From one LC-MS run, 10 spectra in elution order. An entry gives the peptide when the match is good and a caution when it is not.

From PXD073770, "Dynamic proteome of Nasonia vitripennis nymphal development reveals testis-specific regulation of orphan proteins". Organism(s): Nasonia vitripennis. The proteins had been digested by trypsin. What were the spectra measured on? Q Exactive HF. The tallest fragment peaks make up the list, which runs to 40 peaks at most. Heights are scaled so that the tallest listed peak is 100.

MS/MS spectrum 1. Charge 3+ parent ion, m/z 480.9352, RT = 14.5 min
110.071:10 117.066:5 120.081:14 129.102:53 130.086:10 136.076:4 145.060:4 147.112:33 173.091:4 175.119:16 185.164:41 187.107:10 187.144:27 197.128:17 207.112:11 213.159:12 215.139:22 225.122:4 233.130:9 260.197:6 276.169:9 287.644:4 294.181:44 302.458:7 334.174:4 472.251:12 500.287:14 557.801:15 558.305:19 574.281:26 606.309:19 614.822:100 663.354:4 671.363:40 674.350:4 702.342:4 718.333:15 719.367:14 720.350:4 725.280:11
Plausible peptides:
1. VLNDSNRPLKER (90%)
Interpreted peaks:
175.12	y1
500.29	y8(2+)
557.80	y9(2+)
614.82	y10(2+)
671.36	y11(2+)
213.16	b2
606.31	y10-NH3(2+)
185.16	a2
558.31	y9(2+) M+1

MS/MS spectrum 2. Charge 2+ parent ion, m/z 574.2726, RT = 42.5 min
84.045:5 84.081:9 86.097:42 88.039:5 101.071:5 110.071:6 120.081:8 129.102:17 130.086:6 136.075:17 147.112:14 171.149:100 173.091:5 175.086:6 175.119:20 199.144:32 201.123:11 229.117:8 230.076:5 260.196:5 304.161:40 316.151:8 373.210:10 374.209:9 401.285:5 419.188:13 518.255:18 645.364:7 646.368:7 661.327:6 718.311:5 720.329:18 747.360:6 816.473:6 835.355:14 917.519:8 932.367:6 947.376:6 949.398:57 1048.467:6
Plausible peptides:
1. SYIHLDDER (35%)
Interpreted peaks:
175.12	y1
304.16	y2
419.19	y3
84.05	immonium E-H2O
86.10	immonium L/I
88.04	immonium D
110.07	immonium H
136.08	immonium Y

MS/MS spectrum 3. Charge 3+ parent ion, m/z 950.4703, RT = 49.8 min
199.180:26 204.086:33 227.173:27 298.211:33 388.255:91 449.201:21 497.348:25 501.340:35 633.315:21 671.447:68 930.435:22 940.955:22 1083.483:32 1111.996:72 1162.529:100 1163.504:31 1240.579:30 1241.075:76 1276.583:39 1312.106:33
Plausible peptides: no confident match

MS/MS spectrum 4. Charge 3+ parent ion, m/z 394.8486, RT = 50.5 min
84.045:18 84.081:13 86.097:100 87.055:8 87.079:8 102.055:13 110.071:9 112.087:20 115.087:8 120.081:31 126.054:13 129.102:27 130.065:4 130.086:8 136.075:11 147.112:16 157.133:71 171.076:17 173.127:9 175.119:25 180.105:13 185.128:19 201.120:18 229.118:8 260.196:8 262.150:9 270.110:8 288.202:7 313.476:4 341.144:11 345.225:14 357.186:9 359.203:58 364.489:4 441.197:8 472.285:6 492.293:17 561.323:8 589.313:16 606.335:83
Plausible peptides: no peptide assigned

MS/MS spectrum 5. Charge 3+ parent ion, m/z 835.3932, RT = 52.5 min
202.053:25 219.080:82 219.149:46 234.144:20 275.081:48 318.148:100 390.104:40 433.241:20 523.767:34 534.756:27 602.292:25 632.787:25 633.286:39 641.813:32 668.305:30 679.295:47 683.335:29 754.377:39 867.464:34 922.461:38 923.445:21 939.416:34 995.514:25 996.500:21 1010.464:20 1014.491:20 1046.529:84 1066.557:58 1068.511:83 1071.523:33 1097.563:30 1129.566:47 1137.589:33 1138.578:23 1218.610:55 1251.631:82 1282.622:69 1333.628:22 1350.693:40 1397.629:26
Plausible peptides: unknown

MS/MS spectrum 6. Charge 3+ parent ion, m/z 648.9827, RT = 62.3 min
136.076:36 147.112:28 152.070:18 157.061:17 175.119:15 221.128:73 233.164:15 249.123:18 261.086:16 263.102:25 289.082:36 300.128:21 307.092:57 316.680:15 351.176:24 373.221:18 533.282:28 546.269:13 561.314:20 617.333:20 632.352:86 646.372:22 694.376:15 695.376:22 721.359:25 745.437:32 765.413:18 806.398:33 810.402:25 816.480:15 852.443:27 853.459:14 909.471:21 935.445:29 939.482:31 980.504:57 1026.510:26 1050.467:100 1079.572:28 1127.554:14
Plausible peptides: unassigned
Some peaks fit a peptide that may have been co-isolated: HNVPIALATSSSAESFALK, charge 3, m/z 648.35; its peaks: y1 147.11, b3 351.18, b5 561.31, b6 632.35, y6 694.38, b7 745.44, y7 765.41, y8 852.44, y9 939.48, y10 1026.51, y11 1127.55

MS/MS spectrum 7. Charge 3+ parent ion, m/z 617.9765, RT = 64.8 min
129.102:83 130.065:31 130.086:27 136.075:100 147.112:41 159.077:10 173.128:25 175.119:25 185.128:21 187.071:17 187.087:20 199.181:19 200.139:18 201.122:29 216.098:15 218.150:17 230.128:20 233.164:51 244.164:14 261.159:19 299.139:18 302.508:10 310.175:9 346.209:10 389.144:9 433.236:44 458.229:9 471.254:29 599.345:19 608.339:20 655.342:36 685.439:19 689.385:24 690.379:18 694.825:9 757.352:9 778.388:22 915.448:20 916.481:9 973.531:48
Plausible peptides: unknown

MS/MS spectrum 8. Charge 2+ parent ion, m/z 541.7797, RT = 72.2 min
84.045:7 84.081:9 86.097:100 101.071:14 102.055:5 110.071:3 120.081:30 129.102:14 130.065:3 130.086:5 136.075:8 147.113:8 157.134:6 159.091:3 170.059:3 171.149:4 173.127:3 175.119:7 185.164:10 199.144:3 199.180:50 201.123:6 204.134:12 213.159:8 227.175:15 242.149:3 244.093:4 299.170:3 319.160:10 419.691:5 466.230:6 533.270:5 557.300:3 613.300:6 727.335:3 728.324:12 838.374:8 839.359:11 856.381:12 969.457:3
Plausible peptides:
1. LLQM(+15.99)FC(+57.02)VR (55%)
Interpreted peaks:
175.12	y1
728.32	y5
856.38	y6
969.46	y7
227.18	b2
839.36	y6-NH3
199.18	a2
533.27	p-NH3(2+)
242.15	internal-LQ
84.05	immonium Q-NH3
86.10	immonium L/I
101.07	immonium Q
120.08	immonium F

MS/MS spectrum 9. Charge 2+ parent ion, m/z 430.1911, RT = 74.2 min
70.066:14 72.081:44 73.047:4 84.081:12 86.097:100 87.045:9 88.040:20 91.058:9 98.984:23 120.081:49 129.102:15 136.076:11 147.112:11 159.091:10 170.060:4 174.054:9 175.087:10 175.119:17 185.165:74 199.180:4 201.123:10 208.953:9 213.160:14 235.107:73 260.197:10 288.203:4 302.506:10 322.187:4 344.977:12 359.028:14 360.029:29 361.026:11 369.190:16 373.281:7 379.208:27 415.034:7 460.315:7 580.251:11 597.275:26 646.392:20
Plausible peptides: none found

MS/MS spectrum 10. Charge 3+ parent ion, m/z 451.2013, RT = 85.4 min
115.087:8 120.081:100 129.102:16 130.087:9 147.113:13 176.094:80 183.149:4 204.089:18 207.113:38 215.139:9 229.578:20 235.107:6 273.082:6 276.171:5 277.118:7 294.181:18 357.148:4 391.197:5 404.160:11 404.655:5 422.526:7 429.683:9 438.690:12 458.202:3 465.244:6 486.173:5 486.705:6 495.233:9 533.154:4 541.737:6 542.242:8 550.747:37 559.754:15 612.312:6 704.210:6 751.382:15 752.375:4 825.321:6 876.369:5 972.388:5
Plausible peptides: unknown